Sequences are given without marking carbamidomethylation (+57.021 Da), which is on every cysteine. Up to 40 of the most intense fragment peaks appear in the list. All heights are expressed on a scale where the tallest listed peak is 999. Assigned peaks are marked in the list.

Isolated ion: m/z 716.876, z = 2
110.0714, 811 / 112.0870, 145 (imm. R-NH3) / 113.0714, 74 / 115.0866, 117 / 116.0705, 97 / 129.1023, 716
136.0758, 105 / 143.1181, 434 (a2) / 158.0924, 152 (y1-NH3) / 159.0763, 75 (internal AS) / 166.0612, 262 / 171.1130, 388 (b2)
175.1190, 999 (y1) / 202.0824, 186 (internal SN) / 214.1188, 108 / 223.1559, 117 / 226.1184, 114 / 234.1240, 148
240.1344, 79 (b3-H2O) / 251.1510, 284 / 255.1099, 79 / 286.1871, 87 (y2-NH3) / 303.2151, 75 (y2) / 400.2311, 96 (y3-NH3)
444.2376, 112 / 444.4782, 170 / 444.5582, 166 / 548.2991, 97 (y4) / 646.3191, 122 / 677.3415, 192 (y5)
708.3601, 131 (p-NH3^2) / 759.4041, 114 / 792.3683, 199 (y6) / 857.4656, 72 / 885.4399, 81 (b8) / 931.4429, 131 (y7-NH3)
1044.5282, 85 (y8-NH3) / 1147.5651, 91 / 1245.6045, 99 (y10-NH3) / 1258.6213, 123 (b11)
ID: VASNLRDEMNKR
P(correct): 99%
Not ruled out: none close
Calculated mass: 1431.7252 Da
Bonds covered: 6 of 11
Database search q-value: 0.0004
Stretches of unproven order: V1-A2, S3-R6, M9-N10

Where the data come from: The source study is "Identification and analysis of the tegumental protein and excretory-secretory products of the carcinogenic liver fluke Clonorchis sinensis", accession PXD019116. The study's record names Rattus norvegicus and Clonorchis sinensis. The sample: time: adult stage. Enzymatic digestion was performed using trypsin. MS used: LTQ Orbitrap Elite.